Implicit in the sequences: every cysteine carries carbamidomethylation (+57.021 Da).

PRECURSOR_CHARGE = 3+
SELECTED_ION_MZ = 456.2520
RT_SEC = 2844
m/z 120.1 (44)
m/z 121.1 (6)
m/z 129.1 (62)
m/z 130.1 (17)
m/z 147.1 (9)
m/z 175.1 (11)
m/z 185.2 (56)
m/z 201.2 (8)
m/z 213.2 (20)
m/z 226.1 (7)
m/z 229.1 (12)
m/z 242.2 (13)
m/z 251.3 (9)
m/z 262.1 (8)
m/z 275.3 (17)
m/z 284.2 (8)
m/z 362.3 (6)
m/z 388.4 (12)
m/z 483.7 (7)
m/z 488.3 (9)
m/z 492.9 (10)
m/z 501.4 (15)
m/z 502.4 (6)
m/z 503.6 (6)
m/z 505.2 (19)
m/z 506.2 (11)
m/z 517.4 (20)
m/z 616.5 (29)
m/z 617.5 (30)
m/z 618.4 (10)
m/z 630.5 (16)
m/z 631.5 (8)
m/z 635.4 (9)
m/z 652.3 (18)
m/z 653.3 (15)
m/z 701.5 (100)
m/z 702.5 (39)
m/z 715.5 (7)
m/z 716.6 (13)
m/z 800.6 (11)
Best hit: DKTCFVDLLKK (0.99)
Elemental formula: C61H103N15O18S; Calculated mass: 1365.7326 Da; Mass error: +1.1 ppm; Matched intensity: 40%; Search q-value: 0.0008; Taxon: Toxoplasma gondii; Neutral mass: 1365.734 Da; Order taken from the database: D1-C4
Matched peaks:
120.1 immonium F
129.1 y1-18
147.1 y1
226.1 b2-18
251.3 y4^2
275.3 y2
388.4 y3
488.3 b4-17
501.4 y4
502.4 y4 iso1
505.2 b4
616.5 y5
617.5 y10-18^2
652.3 b5
715.5 y6

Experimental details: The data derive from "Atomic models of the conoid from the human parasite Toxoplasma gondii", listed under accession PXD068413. Organism: Toxoplasma gondii. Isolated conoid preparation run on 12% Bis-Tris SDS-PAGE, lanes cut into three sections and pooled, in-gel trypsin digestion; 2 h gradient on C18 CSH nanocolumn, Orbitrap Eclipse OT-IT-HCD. Cleaved with trypsin. Recorded on Orbitrap Eclipse. Fragment masses are of low resolution, good to about 0.5 m/z.